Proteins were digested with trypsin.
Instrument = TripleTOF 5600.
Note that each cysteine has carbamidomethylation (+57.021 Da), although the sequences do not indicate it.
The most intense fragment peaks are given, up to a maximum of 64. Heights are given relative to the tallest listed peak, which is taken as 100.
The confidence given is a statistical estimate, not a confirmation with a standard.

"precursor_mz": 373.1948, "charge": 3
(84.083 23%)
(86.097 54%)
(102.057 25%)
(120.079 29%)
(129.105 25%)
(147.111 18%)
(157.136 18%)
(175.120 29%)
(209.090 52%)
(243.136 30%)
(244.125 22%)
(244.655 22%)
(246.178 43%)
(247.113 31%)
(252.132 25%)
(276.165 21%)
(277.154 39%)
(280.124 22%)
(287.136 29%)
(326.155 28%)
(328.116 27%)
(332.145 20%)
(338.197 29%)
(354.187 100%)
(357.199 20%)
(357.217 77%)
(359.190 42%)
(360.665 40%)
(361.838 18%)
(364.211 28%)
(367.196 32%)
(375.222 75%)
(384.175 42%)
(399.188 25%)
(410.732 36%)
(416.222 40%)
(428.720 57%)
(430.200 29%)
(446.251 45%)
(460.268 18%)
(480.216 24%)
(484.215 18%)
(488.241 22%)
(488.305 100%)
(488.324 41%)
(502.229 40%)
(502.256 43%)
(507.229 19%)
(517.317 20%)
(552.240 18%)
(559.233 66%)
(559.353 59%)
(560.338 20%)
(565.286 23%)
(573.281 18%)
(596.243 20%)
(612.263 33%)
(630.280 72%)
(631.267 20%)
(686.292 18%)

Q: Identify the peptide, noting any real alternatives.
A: DKEGEALEVK (prob. 99%)

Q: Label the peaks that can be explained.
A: L/I immonium 86.10, y1 147.11, b2 244.13, y4++ 244.66, y2 246.18, b5++ 280.12, y3-H2O 357.22, prec-H2O+++ 367.20, y3 375.22, y8-H2O++ 428.72, b4 430.20, y4 488.31, b5 559.23, y5 559.35, b6-H2O 612.26, b6 630.28